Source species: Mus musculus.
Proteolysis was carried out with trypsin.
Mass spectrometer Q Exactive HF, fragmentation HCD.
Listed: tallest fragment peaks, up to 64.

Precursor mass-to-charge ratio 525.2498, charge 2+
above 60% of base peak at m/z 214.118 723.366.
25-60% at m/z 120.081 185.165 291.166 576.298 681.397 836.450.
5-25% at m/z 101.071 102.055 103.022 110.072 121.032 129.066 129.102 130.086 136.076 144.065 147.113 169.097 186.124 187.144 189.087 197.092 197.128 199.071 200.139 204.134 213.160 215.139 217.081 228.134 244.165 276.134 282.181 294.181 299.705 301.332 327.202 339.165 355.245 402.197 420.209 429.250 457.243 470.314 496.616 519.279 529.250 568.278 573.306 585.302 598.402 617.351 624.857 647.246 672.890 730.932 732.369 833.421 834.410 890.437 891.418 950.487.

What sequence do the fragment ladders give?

The precursor is at m/z 525.2498, its charge is 2+, and its neutral mass is 1048.485 Da.

y ions, from the C-terminus, starting at water plus a proton (19.018):
y1 147.113: +128.095 = K
y2 294.181: +147.068 = F
y3 457.243: +163.062 = Y
y4 585.302: +128.059 = Q
y5 732.369: +147.067 = F
y6 833.421: +101.052 = T
Spacing between the final y ion and MH+: 216.07 = tentatively D + T, or E + S, order unknown

From these steps alone: [216.07 Da]TFQYFK.

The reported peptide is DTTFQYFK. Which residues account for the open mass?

216.07 = DT (calculated 216.075)
Its calculated mass is 1048.487 Da, and the precursor gives 1048.485.

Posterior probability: 0.99
Fragment matches: 101.071 -> immonium Q, 120.081 -> immonium F, 129.102 -> y1-H2O, 130.086 -> y1-NH3, 136.076 -> immonium Y, 147.113 -> y1, 189.087 -> a2, 199.071 -> b2-H2O, 217.081 -> b2, 294.181 -> y2, 457.243 -> y3, 568.278 -> y4-NH3, 585.302 -> y4, 732.369 -> y5, 833.421 -> y6
Probable co-eluting peptide: VNIFGVESGK (2+, m/z 525.28): 204.134 -> y2, 214.118 -> b2, 291.166 -> y3, 327.202 -> b3, 420.209 -> y4, 519.279 -> y5, 576.298 -> y6, 723.366 -> y7, 836.450 -> y8, 950.487 -> y9